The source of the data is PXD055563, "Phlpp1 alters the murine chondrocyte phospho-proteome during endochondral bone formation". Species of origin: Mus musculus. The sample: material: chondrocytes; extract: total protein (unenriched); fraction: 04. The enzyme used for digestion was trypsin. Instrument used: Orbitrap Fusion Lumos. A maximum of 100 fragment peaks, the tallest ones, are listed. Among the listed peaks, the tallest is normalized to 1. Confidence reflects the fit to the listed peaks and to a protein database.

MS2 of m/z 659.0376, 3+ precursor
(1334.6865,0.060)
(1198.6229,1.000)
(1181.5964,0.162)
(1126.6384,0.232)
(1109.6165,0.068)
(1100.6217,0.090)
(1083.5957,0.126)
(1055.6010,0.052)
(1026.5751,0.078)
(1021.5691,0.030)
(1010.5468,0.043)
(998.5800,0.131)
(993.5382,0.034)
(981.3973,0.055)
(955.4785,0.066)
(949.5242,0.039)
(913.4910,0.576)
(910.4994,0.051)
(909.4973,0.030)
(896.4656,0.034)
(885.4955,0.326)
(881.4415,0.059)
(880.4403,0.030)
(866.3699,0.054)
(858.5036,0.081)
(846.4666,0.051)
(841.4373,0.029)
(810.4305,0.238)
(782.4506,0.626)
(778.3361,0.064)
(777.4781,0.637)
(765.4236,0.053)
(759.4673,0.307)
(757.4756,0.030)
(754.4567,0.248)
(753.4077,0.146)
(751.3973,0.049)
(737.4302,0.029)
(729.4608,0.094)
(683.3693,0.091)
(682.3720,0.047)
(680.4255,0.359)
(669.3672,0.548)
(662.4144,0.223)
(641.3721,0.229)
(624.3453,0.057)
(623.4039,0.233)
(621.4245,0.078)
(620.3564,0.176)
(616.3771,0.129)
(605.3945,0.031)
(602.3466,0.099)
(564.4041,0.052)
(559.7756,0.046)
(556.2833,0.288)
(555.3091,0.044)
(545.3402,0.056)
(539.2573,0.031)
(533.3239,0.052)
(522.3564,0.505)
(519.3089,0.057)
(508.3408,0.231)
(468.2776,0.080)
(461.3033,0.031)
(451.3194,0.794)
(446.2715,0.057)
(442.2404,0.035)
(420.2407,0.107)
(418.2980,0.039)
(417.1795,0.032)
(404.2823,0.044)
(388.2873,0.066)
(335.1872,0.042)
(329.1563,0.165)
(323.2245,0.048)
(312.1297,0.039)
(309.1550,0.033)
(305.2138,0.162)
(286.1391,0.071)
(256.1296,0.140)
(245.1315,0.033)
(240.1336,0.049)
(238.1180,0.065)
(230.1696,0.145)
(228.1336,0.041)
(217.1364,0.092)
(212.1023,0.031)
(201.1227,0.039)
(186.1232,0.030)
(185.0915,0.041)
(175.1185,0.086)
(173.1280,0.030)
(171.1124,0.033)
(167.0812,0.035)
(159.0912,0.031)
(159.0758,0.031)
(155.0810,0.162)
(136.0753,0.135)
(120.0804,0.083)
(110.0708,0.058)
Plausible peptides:
- RGDINLLMLGDPGTAK[TMTpro] (confidence 0.99)
Modified residues: a TMTpro tag on K16; Elemental formula: C79[13C]7H148N22[15N]2O26S; Calculated monoisotopic mass: 1974.0893 Da; Precursor error: +0.9 ppm; Backbone bonds with an ion: 13 of 15; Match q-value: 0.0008; Protein match: DNA replication licensing factor MCM5 (Mcm5, P49718); Location: 372-387; Taxon: Mus musculus; Precursor neutral mass: 1974.091 Da
Fragment ions:
- 155.0810: PG internal
- 159.0758: GT internal
- 171.1124: LG internal
- 217.1364: LM-CO internal
- 228.1336: IN internal
- 238.1180: PGT-H2O internal
- 245.1315: LM internal
- 256.1296: PGT internal
- 286.1391: GDI internal
- 305.2138: whole tag
- 312.1297: b3-NH3
- 329.1563: b3
- 335.1872: b6^2
- 417.1795: MLGD internal
- 442.2404: b4
- 451.3194: y1
- 522.3564: y2
- 539.2573: b5-NH3
- 556.2833: b5
- 605.3945: y3-H2O
- 623.4039: y3
- 641.3721: a6
- 662.4144: y4-H2O
- 669.3672: b6
- 680.4255: y4
- 754.4567: a7
- 759.4673: y5-H2O
- 765.4236: b7-NH3
- 777.4781: y5
- 782.4506: b7
- 885.4955: a8
- 896.4656: b8-NH3
- 913.4910: b8
- 949.5242: y7
- 998.5800: a9
- 1026.5751: b9
- 1055.6010: a10
- 1083.5957: b10
- 1181.5964: b11-NH3
- 1198.6229: b11
- 1334.6865: b13-H2O